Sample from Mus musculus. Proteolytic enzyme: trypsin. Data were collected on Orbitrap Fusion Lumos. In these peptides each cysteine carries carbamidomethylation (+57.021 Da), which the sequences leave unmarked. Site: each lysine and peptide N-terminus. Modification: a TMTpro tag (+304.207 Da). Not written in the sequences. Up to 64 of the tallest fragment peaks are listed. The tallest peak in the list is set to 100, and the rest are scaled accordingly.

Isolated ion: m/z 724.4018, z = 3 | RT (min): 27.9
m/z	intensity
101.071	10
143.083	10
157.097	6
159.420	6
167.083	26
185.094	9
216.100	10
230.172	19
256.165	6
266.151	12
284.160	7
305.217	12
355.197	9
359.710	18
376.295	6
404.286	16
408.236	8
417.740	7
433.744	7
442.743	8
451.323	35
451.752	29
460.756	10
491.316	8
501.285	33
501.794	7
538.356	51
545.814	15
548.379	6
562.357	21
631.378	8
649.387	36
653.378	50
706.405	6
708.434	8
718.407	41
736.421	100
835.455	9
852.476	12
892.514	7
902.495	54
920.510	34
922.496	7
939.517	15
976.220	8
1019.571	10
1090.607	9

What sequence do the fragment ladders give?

In neutral form, the 3+ precursor at m/z 724.4018 has a mass of 2170.184 Da.

y ions in order from the C-terminus, measured from water plus a proton (19.018):
y1 451.323: +432.305 = K(+304.21)
y2 538.356: +87.033 = S
y3 653.378: +115.022 = D
y5 852.476: +199.098 = a gap that could be A + Q
y6 939.517: +87.041 = S
What is left from the last y ion to MH+: 1231.67 = a gap (residues unknown)

b series, read from the N-terminus, starting from a proton (1.007):
b1 404.286: +403.279 = V with the terminal +304.21
b2 491.316: +87.030 = S
b3 562.357: +71.041 = A
b4 649.387: +87.030 = S
b5 736.421: +87.034 = S
b7 920.510: +184.089 = a gap that could be P + S
b8 1019.571: +99.061 = V
b9 1090.607: +71.036 = A

Joining the ladders at b 1090.607 and y 939.517: 142.07 = tentatively A + A

These singly charged ions give only part of the sequence: VSASS[gap 184.089]VA[gap 142.07]S[gap 199.098]DSK.

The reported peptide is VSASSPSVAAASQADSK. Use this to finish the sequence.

- PS: calculated 184.085, observed 184.089
- AA: calculated 142.074, observed 142.07
- QA: calculated 199.096, observed 199.098
Calculated mass 2170.173 Da; observed 2170.184 Da.

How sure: 99%
Assigned peaks: 736.421 (b5), 902.495 (b7-H2O), 538.356 (y2), 653.378 (y3), 718.407 (parent-H2O^3+), 649.387 (b4), 451.323 (y1), 920.510 (b7), 167.083 (int SP-H2O), 562.357 (b3), 404.286 (b1), 939.517 (y6), 305.217 (cleaved tag), 852.476 (y5), 266.151 (int PSV-H2O), 216.100 (int SQ), 101.071 (imm(Q)), 143.083 (int AA), 1019.571 (b8), 355.197 (int PSVA), 1090.607 (b9), 835.455 (y5-NH3), 185.094 (int SP), 491.316 (b2), 631.378 (b4-H2O), 284.160 (int PSV), 417.740 (y5-H2O^2+), 922.496 (y6-NH3), 892.514 (a7), 706.405 (y4-H2O), 376.295 (a1), 157.097 (int SP-CO)